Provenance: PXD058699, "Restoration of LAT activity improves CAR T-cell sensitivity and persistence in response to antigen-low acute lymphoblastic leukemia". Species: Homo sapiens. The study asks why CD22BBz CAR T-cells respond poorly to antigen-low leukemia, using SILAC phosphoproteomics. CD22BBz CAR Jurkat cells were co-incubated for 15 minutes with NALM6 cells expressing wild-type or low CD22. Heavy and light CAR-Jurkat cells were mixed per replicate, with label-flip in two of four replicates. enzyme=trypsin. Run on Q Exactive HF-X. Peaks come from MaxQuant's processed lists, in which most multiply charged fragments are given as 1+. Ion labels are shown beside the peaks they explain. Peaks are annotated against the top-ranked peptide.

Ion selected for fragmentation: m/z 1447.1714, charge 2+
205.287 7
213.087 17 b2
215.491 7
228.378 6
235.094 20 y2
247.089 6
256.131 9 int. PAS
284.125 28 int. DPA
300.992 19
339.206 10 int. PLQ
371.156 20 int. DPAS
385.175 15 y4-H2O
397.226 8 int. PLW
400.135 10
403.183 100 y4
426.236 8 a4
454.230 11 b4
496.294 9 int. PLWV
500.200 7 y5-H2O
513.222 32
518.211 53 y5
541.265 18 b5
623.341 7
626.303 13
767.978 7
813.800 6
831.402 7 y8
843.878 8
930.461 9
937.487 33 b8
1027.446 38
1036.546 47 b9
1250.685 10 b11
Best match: DPLQSPLWVTLGSSS(ph)PTESLTVDPASE (55%) / DPLQSPLWVTLGSS(ph)SPTESLTVDPASE (10%) / DPLQSPLWVTLGSSSPTES(ph)LTVDPASE (10%) / DPLQSPLWVTLGS(ph)SSPTESLTVDPASE (10%)
Neutral mass: 2892.328 Da